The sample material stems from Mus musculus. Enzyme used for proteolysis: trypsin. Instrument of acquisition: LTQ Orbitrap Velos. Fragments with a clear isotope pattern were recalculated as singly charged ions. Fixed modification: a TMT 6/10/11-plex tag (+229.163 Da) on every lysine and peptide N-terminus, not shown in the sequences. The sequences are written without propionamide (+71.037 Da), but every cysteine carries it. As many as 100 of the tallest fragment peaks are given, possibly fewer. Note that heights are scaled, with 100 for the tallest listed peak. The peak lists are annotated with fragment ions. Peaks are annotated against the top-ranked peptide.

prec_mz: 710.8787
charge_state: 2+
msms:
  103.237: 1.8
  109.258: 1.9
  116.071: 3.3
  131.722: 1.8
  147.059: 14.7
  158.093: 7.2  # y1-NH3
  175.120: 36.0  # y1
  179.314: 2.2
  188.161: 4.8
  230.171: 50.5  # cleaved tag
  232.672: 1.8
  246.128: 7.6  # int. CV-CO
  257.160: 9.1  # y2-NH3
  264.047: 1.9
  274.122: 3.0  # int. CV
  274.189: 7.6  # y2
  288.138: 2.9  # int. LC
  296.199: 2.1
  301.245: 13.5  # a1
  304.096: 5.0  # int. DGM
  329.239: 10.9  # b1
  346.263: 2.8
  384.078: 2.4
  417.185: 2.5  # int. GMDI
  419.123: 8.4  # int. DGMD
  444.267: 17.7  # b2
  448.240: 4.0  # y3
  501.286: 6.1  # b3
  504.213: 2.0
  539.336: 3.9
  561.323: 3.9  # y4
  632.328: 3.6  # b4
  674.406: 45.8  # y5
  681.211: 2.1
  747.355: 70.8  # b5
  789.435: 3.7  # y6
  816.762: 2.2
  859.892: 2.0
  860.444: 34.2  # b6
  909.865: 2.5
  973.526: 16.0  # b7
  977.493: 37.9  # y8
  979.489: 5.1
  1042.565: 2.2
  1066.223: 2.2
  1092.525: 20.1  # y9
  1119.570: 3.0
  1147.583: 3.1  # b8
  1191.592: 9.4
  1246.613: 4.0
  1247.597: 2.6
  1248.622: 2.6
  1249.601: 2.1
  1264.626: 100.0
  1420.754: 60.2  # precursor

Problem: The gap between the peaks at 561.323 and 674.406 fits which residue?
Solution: That is a gap of 113.083, so it matches leucine or isoleucine (L/I) (residue mass 113.084).

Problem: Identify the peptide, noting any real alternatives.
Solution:
- VDGMDILCVR | 0.99

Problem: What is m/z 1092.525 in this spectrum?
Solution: The signal at m/z 1092.525 corresponds to y9, namely the last 9 residues (DGMDILCVR), charge 1+.

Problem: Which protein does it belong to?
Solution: Pyruvate dehydrogenase E1 component subunit alpha, somatic form, mitochondrial (Pdha1, P35486), residues 254 to 263.

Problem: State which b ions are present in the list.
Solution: b1, b2, b3, b4, b5, b6, b7 and b8.

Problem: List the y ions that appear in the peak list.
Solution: y1, y2, y3, y4, y5, y6, y8 and y9.